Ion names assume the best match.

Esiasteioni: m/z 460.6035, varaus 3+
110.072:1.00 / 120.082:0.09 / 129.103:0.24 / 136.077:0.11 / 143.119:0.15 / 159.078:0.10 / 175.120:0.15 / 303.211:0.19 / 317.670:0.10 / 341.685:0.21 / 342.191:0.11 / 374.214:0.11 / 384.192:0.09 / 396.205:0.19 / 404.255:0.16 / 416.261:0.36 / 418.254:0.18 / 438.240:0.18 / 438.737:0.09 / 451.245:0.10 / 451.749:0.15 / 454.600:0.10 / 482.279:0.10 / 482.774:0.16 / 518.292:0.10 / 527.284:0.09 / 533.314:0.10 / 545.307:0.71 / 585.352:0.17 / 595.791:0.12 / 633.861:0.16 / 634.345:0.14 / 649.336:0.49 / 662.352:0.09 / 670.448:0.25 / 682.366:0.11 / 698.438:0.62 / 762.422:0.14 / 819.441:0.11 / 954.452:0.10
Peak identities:
110.07,imm(H)
545.31,y5
698.44,b6
416.26,y4
670.45,a6
341.69,y6++
418.25,b7++
585.35,b5
482.77,b8++
633.86,y11++
175.12,y1
682.37,y6
518.29,b9++
482.28,y9++
454.60,prec-H2O+++
120.08,imm(F)
Sequence: LFRPAIHEAIGR (prob. 99%)
Formula: C63H102N20O15
Calculated mass: 1378.7834 Da
Error: +3.8 ppm
From protein: Glucose-1-phosphate thymidylyltransferase (SAMN02745219_01293, A0A1M6EVI1)
Residues: 174-185
Precursor neutral mass: 1378.789 Da
Peptide ends: one end was not made by the enzyme

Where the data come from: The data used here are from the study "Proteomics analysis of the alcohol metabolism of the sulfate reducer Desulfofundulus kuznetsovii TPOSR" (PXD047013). Origin (species): Desulfofundulus sp. TPOSR. The sample: strain: TPOSR (DSM 110707); genome: GCF_011393055.1; material: cells; treatment: lactate (20 mM) as electron donor; time: mid-exponential phase. Proteolytic enzyme: trypsin. MS/MS on Orbitrap Exploris 480, fragmentation by HCD.